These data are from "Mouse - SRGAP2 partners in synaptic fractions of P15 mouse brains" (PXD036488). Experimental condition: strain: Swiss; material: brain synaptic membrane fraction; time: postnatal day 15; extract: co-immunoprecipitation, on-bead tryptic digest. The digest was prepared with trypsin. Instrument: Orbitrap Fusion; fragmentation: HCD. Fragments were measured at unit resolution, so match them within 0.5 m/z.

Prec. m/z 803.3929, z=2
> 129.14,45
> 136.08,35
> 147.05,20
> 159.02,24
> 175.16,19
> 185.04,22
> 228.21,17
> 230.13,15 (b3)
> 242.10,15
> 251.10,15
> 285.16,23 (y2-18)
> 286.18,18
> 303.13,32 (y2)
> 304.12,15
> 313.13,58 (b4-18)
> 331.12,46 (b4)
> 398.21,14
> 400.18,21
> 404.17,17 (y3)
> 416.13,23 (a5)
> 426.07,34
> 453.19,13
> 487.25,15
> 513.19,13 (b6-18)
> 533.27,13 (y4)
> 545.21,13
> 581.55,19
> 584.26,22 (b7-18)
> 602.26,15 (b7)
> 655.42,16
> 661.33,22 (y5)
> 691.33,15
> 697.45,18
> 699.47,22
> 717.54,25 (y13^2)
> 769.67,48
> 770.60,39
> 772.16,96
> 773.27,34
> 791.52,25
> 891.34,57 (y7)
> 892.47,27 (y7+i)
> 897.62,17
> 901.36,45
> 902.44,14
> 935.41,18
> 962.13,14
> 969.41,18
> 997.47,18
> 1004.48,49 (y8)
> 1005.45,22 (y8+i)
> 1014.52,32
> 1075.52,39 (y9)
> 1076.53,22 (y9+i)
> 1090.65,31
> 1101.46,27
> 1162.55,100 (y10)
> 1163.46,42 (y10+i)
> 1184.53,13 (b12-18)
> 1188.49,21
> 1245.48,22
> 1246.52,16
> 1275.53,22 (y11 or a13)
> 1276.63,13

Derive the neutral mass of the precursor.
The m/z less the proton mass (1.00728), all multiplied by 2, is 1604.771 Da.

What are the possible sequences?
GDGTISAITEKETHF, probability 99%

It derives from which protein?
Sodium- and chloride-dependent GABA transporter 3 (Slc6a11, P31650), residues 613 to 627.

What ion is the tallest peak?
At m/z 1162.55: y10, corresponding to the last 10 residues (SAITEKETHF), charge 1+.